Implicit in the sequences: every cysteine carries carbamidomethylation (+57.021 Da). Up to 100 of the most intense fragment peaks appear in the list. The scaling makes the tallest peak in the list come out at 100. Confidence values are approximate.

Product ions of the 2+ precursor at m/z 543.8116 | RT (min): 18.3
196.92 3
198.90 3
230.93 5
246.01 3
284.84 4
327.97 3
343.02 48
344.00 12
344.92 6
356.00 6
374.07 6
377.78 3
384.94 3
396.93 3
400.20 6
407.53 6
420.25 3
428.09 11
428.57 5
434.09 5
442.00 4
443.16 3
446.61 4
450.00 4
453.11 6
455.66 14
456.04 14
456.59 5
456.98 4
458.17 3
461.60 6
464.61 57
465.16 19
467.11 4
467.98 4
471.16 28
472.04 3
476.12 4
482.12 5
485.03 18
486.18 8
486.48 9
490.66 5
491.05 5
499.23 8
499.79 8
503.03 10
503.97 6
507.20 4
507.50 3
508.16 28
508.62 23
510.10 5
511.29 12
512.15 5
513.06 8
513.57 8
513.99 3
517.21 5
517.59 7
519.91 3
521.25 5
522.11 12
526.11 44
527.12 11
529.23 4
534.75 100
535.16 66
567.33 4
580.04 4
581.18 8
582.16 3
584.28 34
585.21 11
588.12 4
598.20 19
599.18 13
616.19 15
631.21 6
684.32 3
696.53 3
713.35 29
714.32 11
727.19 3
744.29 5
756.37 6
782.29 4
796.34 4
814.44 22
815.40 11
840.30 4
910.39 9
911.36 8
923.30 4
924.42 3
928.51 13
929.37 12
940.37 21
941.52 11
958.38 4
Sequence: ASNTELKPVK [near certain, 99%]
Formula: C47H83N13O16; Monoisotopic mass: 1085.6081 Da; Explained intensity: 49%; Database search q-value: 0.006; Order not shown by the fragments: none
Assignments: 534.75 = parent-H2O(2+), 464.61 = y8(2+), 343.02 = y3, 584.28 = y5, 713.35 = y6, 508.16 = y9(2+), 471.16 = y4, 814.44 = y7, 940.37 = b9, 598.20 = b6-H2O, 485.03 = b5-H2O, 616.19 = b6, 928.51 = y8, 714.32 = y6 iso1, 815.40 = y7 iso1, 941.52 = b9 iso1, 585.21 = y5 iso1, 503.03 = b5, 910.39 = y8-H2O, 356.00 = b4-H2O, 374.07 = b4, 744.29 = b7, 796.34 = y7-H2O, 567.33 = y5-NH3, 246.01 = y2, 472.04 = y4 iso1

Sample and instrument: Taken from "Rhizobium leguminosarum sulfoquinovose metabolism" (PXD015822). Sample species: Rhizobium cf. leguminosarum. Sample details: material: whole cell lysate; treatment: sulfoquinovose. Proteins were cut into peptides with trypsin. Which instrument and fragmentation? LTQ Orbitrap Elite and CID. Fragments were measured at unit resolution, so match them within 0.5 m/z.